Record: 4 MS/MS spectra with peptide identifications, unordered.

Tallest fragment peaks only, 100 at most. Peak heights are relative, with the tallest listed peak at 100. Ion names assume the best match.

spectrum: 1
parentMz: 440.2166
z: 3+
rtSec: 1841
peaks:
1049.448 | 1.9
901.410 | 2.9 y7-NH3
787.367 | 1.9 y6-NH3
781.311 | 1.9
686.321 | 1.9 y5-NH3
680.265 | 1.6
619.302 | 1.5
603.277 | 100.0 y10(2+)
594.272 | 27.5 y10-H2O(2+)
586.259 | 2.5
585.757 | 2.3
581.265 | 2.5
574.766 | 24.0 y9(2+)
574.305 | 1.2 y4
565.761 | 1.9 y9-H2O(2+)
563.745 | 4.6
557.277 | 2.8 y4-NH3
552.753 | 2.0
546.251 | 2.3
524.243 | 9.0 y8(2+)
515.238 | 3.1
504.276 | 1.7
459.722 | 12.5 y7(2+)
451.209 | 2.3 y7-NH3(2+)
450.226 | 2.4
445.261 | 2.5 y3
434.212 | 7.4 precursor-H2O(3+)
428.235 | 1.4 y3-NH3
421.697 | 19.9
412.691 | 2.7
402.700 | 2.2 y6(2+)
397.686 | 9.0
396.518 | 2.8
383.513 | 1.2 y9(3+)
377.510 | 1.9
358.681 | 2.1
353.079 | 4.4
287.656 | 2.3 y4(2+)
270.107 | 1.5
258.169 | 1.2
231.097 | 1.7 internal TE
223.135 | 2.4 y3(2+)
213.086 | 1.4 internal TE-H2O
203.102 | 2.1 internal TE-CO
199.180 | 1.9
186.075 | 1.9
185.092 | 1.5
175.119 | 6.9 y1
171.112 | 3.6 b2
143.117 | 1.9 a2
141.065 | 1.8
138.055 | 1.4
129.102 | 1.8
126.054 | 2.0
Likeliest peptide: IGTENTEENRR [almost certain]
Cleavages seen: 8 of 10
Precursor neutral mass: 1317.628 Da
Cleavage: one end was not made by the enzyme

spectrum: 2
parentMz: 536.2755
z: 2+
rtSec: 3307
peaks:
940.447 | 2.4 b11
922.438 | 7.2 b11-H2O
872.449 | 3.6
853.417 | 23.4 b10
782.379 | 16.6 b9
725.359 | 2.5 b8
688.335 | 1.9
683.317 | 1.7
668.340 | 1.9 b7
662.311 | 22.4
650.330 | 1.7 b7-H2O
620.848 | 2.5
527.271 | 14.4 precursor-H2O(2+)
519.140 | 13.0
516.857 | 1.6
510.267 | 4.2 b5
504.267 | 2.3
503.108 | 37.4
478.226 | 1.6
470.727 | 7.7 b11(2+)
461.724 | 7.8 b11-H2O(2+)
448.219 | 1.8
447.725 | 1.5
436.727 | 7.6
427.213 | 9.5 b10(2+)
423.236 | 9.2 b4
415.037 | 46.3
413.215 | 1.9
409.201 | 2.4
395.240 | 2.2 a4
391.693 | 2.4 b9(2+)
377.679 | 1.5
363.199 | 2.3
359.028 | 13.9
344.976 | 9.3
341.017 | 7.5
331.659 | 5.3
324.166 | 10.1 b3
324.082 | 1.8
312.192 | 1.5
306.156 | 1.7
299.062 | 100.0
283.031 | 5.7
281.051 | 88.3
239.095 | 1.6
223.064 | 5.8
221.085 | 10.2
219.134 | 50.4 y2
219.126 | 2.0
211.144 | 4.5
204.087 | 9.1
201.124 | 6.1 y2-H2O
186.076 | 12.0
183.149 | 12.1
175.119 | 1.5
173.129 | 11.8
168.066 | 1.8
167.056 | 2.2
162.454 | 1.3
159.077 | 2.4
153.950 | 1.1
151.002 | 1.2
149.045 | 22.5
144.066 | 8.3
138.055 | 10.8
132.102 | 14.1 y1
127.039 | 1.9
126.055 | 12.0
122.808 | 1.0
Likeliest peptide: VSHVSTGGGASL [almost certain]
Cleavages seen: 8 of 11
Precursor neutral mass: 1070.536 Da
Cleavage: one end was not made by the enzyme

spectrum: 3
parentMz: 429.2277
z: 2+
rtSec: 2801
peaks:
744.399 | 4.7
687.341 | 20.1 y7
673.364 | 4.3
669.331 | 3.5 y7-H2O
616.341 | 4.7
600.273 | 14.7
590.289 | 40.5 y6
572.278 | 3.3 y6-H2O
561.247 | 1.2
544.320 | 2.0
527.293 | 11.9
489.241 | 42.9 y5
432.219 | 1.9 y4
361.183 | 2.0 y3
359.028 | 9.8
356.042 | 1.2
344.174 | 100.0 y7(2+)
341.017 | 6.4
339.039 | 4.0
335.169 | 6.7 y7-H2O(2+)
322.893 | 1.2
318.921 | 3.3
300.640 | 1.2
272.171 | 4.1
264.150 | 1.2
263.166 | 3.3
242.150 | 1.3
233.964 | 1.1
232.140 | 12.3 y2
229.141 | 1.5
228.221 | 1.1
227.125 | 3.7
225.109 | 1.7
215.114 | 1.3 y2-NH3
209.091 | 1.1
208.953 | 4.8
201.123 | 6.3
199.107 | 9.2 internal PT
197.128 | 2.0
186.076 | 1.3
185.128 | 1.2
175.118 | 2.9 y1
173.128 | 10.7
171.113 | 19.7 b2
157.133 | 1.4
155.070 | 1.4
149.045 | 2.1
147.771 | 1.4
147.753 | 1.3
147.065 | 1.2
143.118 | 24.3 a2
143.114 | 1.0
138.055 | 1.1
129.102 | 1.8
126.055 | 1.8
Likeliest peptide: GLPTGAEGR [almost certain]
Cleavages seen: 7 of 8
Precursor neutral mass: 856.441 Da
Cleavage: one end was not made by the enzyme

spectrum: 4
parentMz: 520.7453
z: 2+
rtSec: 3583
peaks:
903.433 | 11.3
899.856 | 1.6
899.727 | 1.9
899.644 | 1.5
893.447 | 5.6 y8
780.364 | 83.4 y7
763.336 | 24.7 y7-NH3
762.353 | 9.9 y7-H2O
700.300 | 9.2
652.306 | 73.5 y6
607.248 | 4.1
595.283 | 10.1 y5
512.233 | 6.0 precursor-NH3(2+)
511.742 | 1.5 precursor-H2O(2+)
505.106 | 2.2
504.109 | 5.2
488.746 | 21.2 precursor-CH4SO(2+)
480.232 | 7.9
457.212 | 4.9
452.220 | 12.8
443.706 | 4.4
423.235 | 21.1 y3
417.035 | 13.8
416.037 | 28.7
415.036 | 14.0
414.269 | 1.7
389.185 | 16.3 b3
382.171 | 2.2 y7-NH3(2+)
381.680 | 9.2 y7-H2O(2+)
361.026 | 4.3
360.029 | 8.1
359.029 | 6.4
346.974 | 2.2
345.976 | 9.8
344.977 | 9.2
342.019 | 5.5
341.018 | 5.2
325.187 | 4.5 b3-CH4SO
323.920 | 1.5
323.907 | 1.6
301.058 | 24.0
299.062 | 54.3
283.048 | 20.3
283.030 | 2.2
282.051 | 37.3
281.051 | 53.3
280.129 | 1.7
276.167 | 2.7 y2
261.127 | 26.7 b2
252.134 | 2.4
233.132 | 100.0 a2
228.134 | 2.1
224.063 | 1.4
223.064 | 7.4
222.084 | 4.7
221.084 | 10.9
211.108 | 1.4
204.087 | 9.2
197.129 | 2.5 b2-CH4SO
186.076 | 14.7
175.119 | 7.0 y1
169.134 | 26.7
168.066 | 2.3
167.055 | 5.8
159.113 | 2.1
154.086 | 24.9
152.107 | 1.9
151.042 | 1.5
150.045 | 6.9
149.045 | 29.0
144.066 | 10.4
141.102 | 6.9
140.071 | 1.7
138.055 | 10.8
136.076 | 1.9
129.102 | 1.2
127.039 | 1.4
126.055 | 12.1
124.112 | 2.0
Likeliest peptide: M(ox)IQGGDFTR [almost certain]
Cleavages seen: 7 of 8
Precursor neutral mass: 1039.476 Da
Cleavage: one end was not made by the enzyme

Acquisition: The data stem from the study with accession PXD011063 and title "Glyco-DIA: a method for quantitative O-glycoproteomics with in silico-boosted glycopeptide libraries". The biological source of the sample is Homo sapiens. Method development for quantitative O-glycoproteomics using data-independent acquisition with a spectral library of core1 O-glycopeptides built from cell lines and human serum. Digest: trypsin. Data were collected with HCD fragmentation on Orbitrap Fusion.